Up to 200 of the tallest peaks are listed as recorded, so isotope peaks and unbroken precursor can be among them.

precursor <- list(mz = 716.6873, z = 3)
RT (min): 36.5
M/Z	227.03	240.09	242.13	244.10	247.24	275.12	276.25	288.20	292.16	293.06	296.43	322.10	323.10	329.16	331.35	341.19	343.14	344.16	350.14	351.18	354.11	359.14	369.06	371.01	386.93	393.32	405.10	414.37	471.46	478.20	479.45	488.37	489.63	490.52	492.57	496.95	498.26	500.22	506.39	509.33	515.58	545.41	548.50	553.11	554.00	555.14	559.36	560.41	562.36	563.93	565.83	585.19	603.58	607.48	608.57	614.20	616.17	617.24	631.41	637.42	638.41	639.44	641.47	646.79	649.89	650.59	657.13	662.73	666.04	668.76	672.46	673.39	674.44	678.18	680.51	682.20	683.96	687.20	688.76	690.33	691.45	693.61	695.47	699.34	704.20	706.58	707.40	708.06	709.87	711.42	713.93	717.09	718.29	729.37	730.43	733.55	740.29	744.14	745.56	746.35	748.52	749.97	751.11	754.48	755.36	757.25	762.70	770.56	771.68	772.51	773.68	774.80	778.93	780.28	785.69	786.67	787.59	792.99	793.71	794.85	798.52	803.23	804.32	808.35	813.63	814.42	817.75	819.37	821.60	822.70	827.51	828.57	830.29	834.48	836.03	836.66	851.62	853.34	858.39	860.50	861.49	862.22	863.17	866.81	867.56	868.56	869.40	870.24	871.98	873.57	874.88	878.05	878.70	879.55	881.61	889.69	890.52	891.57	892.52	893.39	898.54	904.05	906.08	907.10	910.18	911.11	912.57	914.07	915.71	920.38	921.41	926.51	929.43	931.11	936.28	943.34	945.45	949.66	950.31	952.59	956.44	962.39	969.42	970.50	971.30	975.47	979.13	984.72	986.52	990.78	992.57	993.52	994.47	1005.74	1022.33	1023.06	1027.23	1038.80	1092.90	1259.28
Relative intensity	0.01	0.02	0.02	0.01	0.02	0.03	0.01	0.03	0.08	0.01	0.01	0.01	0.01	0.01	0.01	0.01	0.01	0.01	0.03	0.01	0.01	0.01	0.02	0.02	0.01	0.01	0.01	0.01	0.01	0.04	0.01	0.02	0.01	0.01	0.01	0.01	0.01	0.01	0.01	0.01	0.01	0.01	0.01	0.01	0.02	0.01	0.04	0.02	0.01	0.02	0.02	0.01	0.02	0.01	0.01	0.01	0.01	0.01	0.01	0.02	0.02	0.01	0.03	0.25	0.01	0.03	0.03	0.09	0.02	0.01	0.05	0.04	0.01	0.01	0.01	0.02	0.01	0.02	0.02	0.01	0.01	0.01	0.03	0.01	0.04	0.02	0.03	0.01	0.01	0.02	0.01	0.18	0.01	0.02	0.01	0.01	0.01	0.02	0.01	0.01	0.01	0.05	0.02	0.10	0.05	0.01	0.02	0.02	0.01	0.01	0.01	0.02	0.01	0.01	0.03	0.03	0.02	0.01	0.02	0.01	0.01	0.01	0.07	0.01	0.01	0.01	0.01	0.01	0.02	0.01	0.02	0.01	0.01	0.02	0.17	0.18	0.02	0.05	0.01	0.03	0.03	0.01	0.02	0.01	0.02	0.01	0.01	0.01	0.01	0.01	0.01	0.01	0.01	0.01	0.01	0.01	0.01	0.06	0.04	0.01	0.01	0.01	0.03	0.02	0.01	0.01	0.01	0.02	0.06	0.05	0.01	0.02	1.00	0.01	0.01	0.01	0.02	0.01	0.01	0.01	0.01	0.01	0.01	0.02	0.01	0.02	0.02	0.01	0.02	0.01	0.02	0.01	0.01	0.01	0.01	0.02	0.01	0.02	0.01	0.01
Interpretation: YKWYTDWLNPTYWRR
Certainty: 90%
Formula: C105H138N26O24
Theoretical neutral mass: 2147.0377 Da
Precursor error: +1.1 ppm
Matched intensity: 35%
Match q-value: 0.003
Assignments:
- 929.43: y13++
- 646.79: y9++
- 836.03: y12++
- 754.48: y11++
- 662.73: y14+++
- 292.16: b2
- 478.20: b3
- 641.47: b4
- 860.50: y6-H2O
- 275.12: b2-NH3
- 992.57: y7
- 993.52: y7 isotope

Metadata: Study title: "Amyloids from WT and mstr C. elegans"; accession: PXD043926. The sample under study is from Caenorhabditis elegans. The sample: strain: N2; genotype: wild type; material: whole worms; time: young adult; extract: amyloid enrichment (water-recovered, NaCl-precipitated insoluble fraction). Enzymatic digestion was performed using trypsin. Run on Orbitrap Fusion Lumos, fragmented with HCD. Fragment m/z values are accurate only to about 0.5.